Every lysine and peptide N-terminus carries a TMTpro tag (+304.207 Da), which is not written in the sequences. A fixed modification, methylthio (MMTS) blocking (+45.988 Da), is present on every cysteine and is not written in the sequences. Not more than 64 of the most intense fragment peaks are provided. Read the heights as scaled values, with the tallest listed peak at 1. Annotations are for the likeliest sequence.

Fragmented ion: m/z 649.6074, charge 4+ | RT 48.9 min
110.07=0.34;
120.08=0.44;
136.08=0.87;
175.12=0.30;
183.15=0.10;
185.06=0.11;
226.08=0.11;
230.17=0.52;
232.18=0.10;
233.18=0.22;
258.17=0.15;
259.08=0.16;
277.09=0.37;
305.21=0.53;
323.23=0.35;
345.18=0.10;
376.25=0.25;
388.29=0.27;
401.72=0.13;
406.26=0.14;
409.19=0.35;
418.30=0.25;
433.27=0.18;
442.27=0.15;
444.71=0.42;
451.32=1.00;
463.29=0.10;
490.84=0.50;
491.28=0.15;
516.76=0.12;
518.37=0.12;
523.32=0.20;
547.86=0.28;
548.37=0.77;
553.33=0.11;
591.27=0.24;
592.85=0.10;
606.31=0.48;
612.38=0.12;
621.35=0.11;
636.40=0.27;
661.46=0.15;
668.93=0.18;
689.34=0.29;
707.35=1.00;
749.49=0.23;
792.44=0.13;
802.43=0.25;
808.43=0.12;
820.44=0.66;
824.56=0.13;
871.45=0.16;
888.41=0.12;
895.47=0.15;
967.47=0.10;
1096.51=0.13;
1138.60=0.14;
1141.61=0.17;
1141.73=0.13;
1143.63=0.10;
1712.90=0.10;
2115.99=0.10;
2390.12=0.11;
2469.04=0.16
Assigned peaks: Y immonium (136.08); cleaved tag (305.21); y1 (451.32); a2 (463.29); y3^2+ (490.84); b2 (491.28); y4^2+ (547.86); b3 (606.31); y5^2+ (612.38); y6^2+ (668.93); b4-H2O (689.34); b4 (707.35); a5 (792.44); b5-H2O (802.43); b5 (820.44); b6 (967.47); b7 (1096.51)
Top candidate: GEDTLM(ox)EYLENPKK
P(correct): 98%
Monoisotopic mass: 2594.4083 Da
Intensity explained: 41%
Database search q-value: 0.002
Protein match: Cytochrome c (CYCS, P99999)
Taxon: Homo sapiens
Observed mass: 2594.400 Da
Peptide ends: one end was not made by the enzyme
Residues the ladder does not order: G1-E2, P12-K13

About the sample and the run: The sample derives from Homo sapiens. Experimental condition: strain: LNCaP; material: nuclear lysate. Peptides were produced with trypsin as the protease. The spectra come from Orbitrap Exploris 480, and fragmentation was by HCD.